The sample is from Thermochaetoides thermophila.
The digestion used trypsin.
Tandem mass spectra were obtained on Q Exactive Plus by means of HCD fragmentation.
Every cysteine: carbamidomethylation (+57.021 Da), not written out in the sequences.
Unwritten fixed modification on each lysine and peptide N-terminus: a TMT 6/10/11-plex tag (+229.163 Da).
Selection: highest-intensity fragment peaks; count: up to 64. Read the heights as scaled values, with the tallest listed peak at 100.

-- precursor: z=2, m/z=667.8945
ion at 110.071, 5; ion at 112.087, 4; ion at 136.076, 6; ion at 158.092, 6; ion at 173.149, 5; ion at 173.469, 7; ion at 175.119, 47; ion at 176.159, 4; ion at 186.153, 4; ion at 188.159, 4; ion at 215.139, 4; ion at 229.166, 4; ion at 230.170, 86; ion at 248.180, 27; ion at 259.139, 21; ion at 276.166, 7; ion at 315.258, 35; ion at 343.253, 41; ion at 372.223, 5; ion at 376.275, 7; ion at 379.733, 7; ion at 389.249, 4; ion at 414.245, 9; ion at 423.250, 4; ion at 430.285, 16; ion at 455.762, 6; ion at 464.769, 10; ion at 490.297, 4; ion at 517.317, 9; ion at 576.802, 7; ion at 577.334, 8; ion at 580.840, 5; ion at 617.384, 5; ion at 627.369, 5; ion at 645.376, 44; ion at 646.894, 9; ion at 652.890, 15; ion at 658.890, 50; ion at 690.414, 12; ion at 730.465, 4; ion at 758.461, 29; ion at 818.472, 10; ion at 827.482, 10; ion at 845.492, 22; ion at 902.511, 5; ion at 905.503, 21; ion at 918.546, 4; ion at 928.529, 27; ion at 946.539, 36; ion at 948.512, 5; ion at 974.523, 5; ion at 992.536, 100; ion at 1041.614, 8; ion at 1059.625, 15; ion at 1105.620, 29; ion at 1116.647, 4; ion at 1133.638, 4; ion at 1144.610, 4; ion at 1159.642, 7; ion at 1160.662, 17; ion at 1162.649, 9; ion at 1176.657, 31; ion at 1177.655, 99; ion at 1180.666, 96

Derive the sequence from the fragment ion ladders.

The precursor at m/z 667.8945, charge 2+, has a neutral mass of 1333.774 Da.

Stepping through the y ions from the C-terminus, beginning from water plus a proton (19.018):
y1 175.119: +156.101 = R
y2 276.166: +101.047 = T
y3 389.249: +113.083 = L/I
y4 490.297: +101.048 = T
y5 577.334: +87.037 = S
y6 690.414: +113.080 = L/I
y7 818.472: +128.058 = Q
y8 905.503: +87.031 = S
y9 992.536: +87.033 = S
Interval from the last y ion to the full peptide (MH+): 342.25 = L/I with the terminal +229.16

b ions in order from the N-terminus, measured from a proton (1.007):
b1 343.253: +342.246 = L/I with the terminal +229.16
b2 430.285: +87.032 = S
b3 517.317: +87.032 = S
b4 645.376: +128.059 = Q
b5 758.461: +113.085 = L/I
b6 845.492: +87.031 = S
b7 946.539: +101.047 = T
b8 1059.625: +113.086 = L/I
b9 1160.662: +101.037 = T
Gap between the last b ion and the whole peptide (MH+, less water): 156.11 = R

Answer: the peptide is ISSQLSTITR, with calculated mass 1333.777 Da. Telling L from I takes more than these masses.

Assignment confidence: 0.99
Interpreted peaks:
175.119,y1
276.166,y2
389.249,y3
490.297,y4
577.334,y5
690.414,y6
818.472,y7
905.503,y8
992.536,y9
343.253,b1
430.285,b2
517.317,b3
645.376,b4
758.461,b5
845.492,b6
946.539,b7
1059.625,b8
1160.662,b9
158.092,y1-NH3
259.139,y2-NH3
372.223,y3-NH3
974.523,y9-H2O
627.369,b4-H2O
827.482,b6-H2O
928.529,b7-H2O
1041.614,b8-H2O
315.258,a1
617.384,a4
730.465,a5
918.546,a7
658.890,precursor-H2O++
215.139,int. TI
112.087,immonium R-NH3
230.170,tag ion